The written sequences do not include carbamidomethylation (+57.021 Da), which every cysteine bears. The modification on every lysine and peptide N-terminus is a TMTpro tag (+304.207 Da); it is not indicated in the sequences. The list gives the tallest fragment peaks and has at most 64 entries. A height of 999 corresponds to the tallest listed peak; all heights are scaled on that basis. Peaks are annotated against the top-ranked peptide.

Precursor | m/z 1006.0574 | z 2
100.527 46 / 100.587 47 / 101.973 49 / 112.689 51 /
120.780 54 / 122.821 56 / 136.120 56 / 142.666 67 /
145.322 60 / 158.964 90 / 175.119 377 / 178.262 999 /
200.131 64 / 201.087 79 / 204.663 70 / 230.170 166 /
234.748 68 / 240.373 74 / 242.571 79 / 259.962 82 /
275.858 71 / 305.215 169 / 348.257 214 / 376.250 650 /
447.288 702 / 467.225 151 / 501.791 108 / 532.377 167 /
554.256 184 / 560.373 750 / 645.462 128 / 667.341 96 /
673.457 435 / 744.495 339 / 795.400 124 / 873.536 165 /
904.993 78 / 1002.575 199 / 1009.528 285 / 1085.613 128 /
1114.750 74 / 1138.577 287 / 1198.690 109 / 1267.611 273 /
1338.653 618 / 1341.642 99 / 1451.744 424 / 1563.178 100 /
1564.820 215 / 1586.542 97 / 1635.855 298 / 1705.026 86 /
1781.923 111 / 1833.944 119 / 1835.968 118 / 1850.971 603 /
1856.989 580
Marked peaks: {"y1 +R": 175.119, "y3 +YE": 467.225, "y4 +S": 554.256, "y5 +L": 667.341, "y6 +Q": 795.400, "y8 +TL": 1009.528, "y9 +E": 1138.577, "y10 +E": 1267.611, "y11 +A": 1338.653, "y12 +I": 1451.744, "y13 +L": 1564.820, "y14 +A": 1635.855, "b1 +A": 376.250, "b2 +A": 447.288, "b3 +L": 560.373, "b4 +I": 673.457, "b5 +A": 744.495, "b6 +E": 873.536, "b7 +E": 1002.575, "b8-H2O": 1085.613, "b9-H2O": 1198.690, "a1": 348.257, "a3": 532.377, "a4": 645.462, "int AE": 201.087, "whole tag": 305.215}
Plausible peptides:
1) AALIAEETLQLSYER (near certain, 99%)
Modified residues: only the fixed ones
Chemical formula: C83[13C]7H148N20[15N]2O29
Monoisotopic mass: 2010.0958 Da
Mass error: +2.2 ppm
Explained intensity: 63%
Bond coverage: 12 of 14
Organism: Mus musculus
Neutral mass: 2010.100 Da

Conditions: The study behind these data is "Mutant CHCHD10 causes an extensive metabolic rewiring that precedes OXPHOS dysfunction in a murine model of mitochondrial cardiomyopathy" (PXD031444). Sample: Mus musculus. Recorded for this sample: material: heart. Digested with trypsin. These are HCD spectra acquired on Orbitrap Fusion Lumos.